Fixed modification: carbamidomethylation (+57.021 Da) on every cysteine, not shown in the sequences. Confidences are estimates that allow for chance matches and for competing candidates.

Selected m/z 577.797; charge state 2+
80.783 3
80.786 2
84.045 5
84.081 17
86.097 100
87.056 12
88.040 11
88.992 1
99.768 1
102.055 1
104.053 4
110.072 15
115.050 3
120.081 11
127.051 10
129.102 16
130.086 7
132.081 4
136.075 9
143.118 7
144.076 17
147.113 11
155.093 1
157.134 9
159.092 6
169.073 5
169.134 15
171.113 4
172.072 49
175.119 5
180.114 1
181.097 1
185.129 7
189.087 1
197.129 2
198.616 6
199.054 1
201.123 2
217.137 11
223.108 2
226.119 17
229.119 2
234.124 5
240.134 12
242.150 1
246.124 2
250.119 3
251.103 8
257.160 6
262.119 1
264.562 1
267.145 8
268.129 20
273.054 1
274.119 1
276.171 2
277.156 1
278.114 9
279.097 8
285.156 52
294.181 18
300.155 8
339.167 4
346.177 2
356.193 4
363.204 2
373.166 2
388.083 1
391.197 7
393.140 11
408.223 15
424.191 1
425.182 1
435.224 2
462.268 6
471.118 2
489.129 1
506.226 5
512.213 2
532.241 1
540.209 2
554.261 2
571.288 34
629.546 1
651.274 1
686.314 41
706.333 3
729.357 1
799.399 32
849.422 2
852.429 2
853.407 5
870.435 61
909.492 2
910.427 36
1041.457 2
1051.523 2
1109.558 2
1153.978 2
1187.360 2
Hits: {"NGLAIDYNFK": 0.99}
Modifications: none; Chemical formula: C53H79N13O16; Calculated mass: 1153.5768 Da; Explained intensity: 75%; Bonds covered: 8 of 9; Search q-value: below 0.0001; Observed mass: 1153.579 Da
What each peak is:
86.097  immonium L/I
870.435  y7
285.156  b3
172.072  b2
686.314  y5
571.288  y4
799.399  y6
268.129  b3-NH3
294.181  y2
144.076  a2
84.081  immonium K-NH3
129.102  y1-H2O
408.223  y3
87.056  a1
393.140  DYN internal
147.113  y1
88.040  immonium D
120.081  immonium F
136.075  immonium Y
157.134  LA-CO internal
278.114  YN internal
300.155  AID internal
251.103  DY-CO internal
279.097  DY internal
267.145  b3-H2O
391.197  y3-NH3
130.086  y1-NH3
185.129  LA internal
143.118  GL-CO internal
257.160  a3
234.124  NF-CO internal
853.407  y7-NH3
506.226  IDYN internal
356.193  b4
339.167  b4-NH3
171.113  GL internal
250.119  YN-CO internal
540.209  DYNF internal
554.261  y4-NH3
229.119  ID internal
201.123  ID-CO internal
852.429  y7-H2O
276.171  y2-H2O
242.150  GLA internal
729.357  b7-H2O
262.119  NF internal
277.156  y2-NH3
425.182  YNF internal

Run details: Sampled organism(s): Schistosoma mansoni. Experimental condition: material: esophageal fragment; time: adult, 45 days after mouse infection. Proteins were subjected to digestion with trypsin.